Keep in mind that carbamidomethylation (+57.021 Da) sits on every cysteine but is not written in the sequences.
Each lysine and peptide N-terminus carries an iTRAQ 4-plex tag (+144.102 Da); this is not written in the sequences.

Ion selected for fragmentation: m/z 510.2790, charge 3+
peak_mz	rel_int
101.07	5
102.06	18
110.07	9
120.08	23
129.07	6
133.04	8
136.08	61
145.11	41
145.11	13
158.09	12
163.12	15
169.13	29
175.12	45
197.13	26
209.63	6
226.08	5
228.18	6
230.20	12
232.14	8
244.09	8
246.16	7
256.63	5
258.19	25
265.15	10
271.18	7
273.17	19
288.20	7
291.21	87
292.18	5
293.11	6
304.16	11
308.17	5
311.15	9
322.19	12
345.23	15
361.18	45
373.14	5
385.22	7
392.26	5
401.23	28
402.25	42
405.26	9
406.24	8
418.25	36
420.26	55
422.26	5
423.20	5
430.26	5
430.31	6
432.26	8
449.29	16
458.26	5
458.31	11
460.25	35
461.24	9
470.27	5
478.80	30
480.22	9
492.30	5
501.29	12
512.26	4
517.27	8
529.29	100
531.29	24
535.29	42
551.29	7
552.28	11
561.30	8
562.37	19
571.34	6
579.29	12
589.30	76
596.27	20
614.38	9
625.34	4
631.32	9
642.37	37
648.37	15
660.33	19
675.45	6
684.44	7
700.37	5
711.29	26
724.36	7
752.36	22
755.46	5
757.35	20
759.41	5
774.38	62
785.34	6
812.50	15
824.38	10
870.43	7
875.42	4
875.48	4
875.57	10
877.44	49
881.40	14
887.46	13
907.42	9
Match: QQQLLNEENLR, probability 0.99
Chemical formula: C61[13C]3H109N20[15N]O22
Theoretical neutral mass: 1527.8127 Da
From protein: ATPase family AAA domain-containing protein 3A (Atad3a, Q925I1)
Position in protein: 146-156
Neutral mass: 1527.815 Da
Peak assignments:
101.07: imm(Q)
102.06: imm(E)
145.11: intact tag
158.09: y1-NH3
175.12: y1
271.18: y2-NH3
273.17: b1
288.20: y2
373.14: internal NEE
385.22: y3-NH3
401.23: b2
402.25: y3
501.29: a3
512.26: b3-NH3
529.29: b3
531.29: y4
614.38: a4
625.34: b4-NH3
642.37: b4
660.33: y5
755.46: b5
757.35: y6-NH3
774.38: y6
870.43: y7-NH3
887.46: y7

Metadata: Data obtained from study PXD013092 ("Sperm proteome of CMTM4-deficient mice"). The biological material was derived from Mus musculus. Digestion: trypsin. The instrument in this experiment was Q Exactive.